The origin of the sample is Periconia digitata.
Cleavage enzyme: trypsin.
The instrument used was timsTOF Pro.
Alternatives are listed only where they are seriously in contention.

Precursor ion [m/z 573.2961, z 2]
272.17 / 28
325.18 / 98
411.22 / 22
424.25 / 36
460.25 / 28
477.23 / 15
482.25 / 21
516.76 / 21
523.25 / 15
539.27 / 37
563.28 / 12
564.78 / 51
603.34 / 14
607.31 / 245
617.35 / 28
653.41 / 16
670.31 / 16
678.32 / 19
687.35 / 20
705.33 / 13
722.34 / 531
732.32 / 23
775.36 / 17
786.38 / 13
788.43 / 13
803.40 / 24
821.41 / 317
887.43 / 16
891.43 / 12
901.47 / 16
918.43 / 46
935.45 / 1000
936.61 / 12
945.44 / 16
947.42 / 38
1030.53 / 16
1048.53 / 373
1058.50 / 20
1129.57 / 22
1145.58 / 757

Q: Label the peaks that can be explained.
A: [(272.17, "y2"), (460.25, "y4"), (607.31, "y5"), (722.34, "y6"), (821.41, "y7"), (935.45, "y8"), (1048.53, "y9"), (325.18, "b3"), (424.25, "b4"), (539.27, "b5"), (803.40, "y7-H2O"), (918.43, "y8-NH3"), (1030.53, "y9-H2O"), (564.78, "precursor-NH3++"), (1145.58, "precursor")]

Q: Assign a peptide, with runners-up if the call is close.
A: PLNVDFSTPR (firm)

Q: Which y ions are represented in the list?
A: y2, y4, y5, y6, y7, y8 and y9.